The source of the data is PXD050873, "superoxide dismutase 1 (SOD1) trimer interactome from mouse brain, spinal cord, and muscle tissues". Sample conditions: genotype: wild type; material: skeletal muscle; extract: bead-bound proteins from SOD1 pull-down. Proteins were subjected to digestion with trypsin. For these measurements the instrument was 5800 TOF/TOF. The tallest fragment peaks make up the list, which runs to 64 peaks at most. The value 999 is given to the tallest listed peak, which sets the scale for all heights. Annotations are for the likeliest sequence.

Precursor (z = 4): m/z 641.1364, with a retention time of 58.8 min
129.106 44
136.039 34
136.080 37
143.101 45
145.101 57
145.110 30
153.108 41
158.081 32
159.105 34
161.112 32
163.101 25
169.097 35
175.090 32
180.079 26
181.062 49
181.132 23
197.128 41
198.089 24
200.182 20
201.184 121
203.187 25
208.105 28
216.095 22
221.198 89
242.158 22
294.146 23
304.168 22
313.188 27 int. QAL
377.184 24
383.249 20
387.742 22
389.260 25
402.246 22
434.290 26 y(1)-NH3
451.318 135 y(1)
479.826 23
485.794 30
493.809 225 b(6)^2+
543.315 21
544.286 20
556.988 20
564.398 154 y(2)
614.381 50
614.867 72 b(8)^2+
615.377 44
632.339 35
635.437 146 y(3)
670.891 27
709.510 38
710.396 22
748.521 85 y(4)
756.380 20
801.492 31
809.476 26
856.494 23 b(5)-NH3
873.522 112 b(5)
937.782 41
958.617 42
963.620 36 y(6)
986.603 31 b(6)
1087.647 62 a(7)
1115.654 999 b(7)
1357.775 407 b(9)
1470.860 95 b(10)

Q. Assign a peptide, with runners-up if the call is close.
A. [+304.2054]-RNVQALEIELQSQLALK[+304.2054]
Match confidence: firm, 99%

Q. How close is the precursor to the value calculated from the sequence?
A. The calculated m/z comes out at 641.1363, for an error of +0.1 ppm.

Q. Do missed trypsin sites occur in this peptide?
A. Uncut after R1; total 1.

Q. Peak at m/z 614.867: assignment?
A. The peak at m/z 614.867 is the ion b(8)^2+, which here means the first 8 residues (RNVQALEI), charge 2+.

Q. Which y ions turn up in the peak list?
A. y1, y2, y3, y4 and y6.